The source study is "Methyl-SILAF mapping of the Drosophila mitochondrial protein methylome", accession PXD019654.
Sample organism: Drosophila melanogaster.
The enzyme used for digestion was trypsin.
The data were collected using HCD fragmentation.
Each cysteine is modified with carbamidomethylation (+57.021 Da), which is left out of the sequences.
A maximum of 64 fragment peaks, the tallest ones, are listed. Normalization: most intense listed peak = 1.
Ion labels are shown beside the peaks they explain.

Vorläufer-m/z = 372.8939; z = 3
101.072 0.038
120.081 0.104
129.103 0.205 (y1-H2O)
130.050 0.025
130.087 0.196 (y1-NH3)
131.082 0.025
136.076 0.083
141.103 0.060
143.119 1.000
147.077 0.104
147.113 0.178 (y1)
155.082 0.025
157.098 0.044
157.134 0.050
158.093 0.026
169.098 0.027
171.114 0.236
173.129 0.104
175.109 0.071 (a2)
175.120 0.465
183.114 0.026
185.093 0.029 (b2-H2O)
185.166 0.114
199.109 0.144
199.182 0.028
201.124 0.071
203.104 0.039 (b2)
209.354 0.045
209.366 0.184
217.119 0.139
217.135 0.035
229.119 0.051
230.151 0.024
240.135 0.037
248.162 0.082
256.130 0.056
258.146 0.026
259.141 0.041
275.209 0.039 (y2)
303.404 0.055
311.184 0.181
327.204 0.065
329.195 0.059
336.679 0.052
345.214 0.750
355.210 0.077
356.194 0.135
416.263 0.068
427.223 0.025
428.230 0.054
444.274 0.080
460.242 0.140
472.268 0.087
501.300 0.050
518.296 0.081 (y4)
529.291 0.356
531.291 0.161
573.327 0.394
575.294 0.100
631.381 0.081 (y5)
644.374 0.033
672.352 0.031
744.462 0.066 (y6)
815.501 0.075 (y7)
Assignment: TTVALINEKK
Conf.: 0.90
Mass error: +4.3 ppm | Backbone bonds with an ion: 7 of 9 | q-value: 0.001 | Protein: Protein NipSnap (Nipsnap, Q9VXK0) | Residues: 81-90 | Residues whose order the peaks leave open: N7-E8